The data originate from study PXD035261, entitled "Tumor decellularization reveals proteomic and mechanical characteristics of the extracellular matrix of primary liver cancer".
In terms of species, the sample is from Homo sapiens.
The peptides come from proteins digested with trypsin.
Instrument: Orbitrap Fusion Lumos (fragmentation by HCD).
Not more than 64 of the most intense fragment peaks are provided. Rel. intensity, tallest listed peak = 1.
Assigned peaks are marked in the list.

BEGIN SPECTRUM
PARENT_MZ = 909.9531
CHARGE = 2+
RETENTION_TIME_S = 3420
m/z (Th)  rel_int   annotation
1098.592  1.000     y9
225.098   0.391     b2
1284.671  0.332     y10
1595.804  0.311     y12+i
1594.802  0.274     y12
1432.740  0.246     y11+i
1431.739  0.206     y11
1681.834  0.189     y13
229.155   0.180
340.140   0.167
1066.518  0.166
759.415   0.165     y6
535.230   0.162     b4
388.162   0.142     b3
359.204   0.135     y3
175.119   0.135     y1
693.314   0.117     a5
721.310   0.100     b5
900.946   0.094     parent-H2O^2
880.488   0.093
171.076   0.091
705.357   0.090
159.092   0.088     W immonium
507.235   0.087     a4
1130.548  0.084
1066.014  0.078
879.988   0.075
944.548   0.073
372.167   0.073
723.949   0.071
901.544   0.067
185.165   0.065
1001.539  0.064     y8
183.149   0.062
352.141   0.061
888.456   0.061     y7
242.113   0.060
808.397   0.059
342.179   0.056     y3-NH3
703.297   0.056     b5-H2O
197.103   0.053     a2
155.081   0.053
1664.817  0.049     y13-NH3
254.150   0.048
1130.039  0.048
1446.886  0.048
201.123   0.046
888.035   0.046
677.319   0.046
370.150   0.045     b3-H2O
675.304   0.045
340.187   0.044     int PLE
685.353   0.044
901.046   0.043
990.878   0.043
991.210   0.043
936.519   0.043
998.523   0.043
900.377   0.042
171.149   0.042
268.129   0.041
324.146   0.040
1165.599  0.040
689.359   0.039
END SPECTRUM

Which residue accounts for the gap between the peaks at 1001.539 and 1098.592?
It works out to 97.053, which fits proline (P) (residue mass 97.053).

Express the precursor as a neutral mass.
Neutral mass: 1817.892 Da; formula: (m/z − 1.00728) × 2.

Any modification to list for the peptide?
Negative.

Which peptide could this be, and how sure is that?
- HSYFWPLEWTIPSR (99%)

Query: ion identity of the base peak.
m/z 1098.592 is identified as y9, representing the last 9 residues (PLEWTIPSR), charge 1+.

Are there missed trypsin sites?
No site was missed.

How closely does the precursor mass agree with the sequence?
Taking 909.9517 as the calculated m/z, the error equals +1.5 ppm.